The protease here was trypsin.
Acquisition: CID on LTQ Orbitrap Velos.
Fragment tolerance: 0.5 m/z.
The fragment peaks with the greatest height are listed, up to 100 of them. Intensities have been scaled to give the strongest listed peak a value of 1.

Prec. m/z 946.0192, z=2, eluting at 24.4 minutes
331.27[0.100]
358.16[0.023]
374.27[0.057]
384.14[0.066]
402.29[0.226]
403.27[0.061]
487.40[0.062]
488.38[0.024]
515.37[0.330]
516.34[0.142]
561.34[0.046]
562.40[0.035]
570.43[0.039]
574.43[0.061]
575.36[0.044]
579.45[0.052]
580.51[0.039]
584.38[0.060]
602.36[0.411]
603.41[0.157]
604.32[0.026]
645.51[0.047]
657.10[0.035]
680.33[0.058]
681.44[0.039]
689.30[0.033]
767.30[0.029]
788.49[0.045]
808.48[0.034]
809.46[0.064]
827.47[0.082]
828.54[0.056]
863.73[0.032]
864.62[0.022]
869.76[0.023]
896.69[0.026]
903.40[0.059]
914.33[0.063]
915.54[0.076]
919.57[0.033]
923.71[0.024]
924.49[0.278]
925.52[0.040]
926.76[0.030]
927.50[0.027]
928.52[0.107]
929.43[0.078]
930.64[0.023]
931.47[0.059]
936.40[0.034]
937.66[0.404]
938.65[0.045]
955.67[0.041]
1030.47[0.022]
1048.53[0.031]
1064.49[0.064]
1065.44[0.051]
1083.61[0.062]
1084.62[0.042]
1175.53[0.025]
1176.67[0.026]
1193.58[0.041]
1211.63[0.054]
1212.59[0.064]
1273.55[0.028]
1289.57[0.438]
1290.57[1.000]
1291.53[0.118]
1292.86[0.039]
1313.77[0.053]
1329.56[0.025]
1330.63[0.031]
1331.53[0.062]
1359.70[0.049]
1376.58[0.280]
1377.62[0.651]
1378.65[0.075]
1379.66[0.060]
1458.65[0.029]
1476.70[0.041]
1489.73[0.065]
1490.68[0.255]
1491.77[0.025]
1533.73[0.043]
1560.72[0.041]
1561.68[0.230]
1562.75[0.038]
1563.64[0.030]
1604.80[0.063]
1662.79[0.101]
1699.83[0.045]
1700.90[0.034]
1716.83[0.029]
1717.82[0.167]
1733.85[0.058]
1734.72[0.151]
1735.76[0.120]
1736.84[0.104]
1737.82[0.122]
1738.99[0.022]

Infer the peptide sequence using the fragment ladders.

The precursor m/z of 946.0192 at charge 2+ translates to a neutral mass of 1890.024 Da.

Take water plus a proton (19.018) as the start and read the y series from the C-terminus:
y? 579.45: +560.43 = a gap (residues unknown)
y? 680.33: +100.88 = T
y? 808.48: +128.15 = Q
y? 936.40: +127.92 = Q
y? 1064.49: +128.09 = Q
y? 1289.57: +225.08 = maybe P + Q; order not shown
y? 1376.58: +87.01 = S
y? 1489.73: +113.15 = L/I
y? 1560.72: +70.99 = A
From the last y ion to the intact peptide (MH+): 330.31 = T with the terminal +229.16

We read the b series from the N-terminus, starting from a proton (1.007):
b1 331.27: +330.26 = T with the terminal +229.16
b2 402.29: +71.02 = A
b3 515.37: +113.08 = L/I
b4 602.36: +86.99 = S
b6 827.47: +225.11 = maybe P + Q; order not shown
b7 955.67: +128.20 = Q
b8 1083.61: +127.94 = Q
b9 1211.63: +128.02 = Q
b? 1716.83: +505.20 = a gap (residues unknown)
Beyond the last b ion, up to the whole peptide (MH+, less water): 156.19 = R

From b 1716.83, y 579.45 and the neutral mass: 404.24 = a gap (residues unknown)

Combined: [+229.1629]-TALS(225.11 Da)QQQT(404.24 Da)R. These steps give only the mass of each gap. Any L could be I.

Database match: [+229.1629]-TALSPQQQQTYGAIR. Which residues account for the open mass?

Gap 225.11 -> PQ (225.111)
Gap 404.24 -> YGAI (404.206)
Its calculated mass is 1890.016 Da, and the precursor gives 1890.024.

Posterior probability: 99%
Fragment annotation:
  331.27 b1+
  374.27 a2+
  384.14 b2-H2O+
  402.29 b2+
  403.27 b2+ isotope
  487.40 a3+
  515.37 b3+
  516.34 b3+ isotope
  561.34 y5-H2O+
  574.43 a4+
  579.45 y5+
  584.38 b4-H2O+
  602.36 b4+
  603.41 b4+ isotope
  680.33 y6+
  808.48 y7+
  809.46 b6-H2O+
  827.47 b6+
  828.54 b6+ isotope
  927.50 a7+
  936.40 y8+
  955.67 b7+
  1064.49 y9+
  1065.44 y9+ isotope
  1083.61 b8+
  1084.62 b8+ isotope
  1175.53 y10-NH3+
  1193.58 b9-H2O+
  1211.63 b9+
  1289.57 y11+
  1359.70 y12-NH3+
  1376.58 y12+
  1458.65 b11-NH3+
  1489.73 y13+
  1560.72 y14+
  1699.83 b14-NH3+
  1700.90 b14-NH3+ isotope
  1716.83 b14+